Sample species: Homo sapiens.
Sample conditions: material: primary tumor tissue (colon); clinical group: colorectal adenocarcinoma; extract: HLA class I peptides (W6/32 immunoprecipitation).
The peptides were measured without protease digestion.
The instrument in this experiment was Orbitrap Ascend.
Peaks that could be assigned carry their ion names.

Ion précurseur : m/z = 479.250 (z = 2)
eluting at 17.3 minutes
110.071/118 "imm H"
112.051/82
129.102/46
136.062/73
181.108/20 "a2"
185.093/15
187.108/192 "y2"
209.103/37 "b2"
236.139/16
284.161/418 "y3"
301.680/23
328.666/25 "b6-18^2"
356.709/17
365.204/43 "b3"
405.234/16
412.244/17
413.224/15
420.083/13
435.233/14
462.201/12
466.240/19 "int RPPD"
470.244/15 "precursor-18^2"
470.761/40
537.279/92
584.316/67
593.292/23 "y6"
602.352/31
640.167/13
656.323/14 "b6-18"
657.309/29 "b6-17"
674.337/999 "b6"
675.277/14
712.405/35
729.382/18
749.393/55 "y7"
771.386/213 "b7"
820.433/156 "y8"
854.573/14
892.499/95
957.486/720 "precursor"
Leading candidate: HARPPDPPA
Assignment confidence: 0.99
Modifications: none
Formula: C42H64N14O12
Intensity explained: 80%
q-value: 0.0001
Source protein: Cdc42-interacting protein 4 (TRIP10, Q15642)
Observed mass: 956.485 Da
Order taken from the database: P4-D6, P8-A9